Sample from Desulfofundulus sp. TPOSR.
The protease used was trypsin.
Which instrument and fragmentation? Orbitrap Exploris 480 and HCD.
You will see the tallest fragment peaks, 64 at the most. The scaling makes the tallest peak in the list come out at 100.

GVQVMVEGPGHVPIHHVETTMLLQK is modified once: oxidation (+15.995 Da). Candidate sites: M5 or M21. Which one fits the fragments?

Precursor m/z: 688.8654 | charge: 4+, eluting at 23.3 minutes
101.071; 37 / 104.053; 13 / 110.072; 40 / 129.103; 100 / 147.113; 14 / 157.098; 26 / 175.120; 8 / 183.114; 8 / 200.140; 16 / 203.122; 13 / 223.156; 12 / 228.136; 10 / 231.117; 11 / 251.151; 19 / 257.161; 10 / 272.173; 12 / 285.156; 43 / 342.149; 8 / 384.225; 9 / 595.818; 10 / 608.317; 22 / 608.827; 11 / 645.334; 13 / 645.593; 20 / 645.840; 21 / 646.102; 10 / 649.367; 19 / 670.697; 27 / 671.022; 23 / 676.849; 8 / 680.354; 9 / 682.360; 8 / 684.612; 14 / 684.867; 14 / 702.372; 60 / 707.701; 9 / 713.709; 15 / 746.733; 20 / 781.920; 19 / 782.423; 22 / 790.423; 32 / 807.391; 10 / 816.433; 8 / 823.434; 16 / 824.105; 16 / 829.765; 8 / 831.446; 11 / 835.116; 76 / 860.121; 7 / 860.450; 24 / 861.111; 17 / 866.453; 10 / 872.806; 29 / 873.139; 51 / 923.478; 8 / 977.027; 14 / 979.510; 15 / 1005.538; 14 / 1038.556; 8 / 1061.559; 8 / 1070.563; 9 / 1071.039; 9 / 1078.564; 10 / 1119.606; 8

The site is M21: GVQVMVEGPGHVPIHHVETTM[Oxidation]LLQK. y10++ at 608.317, y18+++ at 670.697 and y20+++ at 746.733 will fit M21 but will not fit M5.

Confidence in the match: high
What each peak is:
147.113	y1+
979.510	y8+
1078.564	y9+
608.317	y10++
676.849	y11++
781.920	y13++
831.446	y14++
977.027	y17++
1005.538	y18++
670.697	y18+++
713.709	y19+++
1119.606	y20++
746.733	y20+++
790.423	y21+++
823.434	y22+++
157.098	b2+
285.156	b3+
384.225	b4+
1061.559	y9-NH3+
129.103	a2+
257.161	a3+
684.612	parent-NH3++++
200.140	int. VQ-CO
203.122	int. VM-CO
223.156	int. IH-CO
228.136	int. VQ
231.117	int. VM
251.151	int. IH
101.071	Imm-Q
104.053	Imm-M
110.072	Imm-H
684.867	parent-NH3++++ isotope
782.423	y13++ isotope